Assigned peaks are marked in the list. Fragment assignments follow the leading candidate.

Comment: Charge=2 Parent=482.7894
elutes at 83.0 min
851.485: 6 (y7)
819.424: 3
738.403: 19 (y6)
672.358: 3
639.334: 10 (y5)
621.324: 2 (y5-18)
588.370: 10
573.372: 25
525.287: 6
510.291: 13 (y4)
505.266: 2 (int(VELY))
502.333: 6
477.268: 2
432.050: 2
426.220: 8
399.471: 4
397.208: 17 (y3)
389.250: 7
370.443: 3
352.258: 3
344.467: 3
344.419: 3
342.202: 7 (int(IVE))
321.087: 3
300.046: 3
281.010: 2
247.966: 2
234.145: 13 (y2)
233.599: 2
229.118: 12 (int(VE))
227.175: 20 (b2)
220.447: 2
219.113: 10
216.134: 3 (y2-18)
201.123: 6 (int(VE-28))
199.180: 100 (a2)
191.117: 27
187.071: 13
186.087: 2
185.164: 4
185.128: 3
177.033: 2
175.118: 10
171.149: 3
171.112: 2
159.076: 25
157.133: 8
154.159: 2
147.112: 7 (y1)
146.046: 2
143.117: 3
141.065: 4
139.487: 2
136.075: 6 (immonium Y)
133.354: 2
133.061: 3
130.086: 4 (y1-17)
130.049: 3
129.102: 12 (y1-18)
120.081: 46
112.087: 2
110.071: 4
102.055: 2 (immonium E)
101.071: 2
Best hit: LIVELYSK, probability 99%
PTMs: none | Chemical formula: C46H77N9O13 | Precursor error: +0.2 ppm | Cleavages seen: 7 of 7 | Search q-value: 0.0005 | Protein match: Small ribosomal subunit protein uS4 (rpsD, P0A7W0) | Residues: 199-206

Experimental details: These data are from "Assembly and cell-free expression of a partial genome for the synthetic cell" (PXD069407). Cleaved with trypsin. Measurements were performed with Q Exactive as the instrument.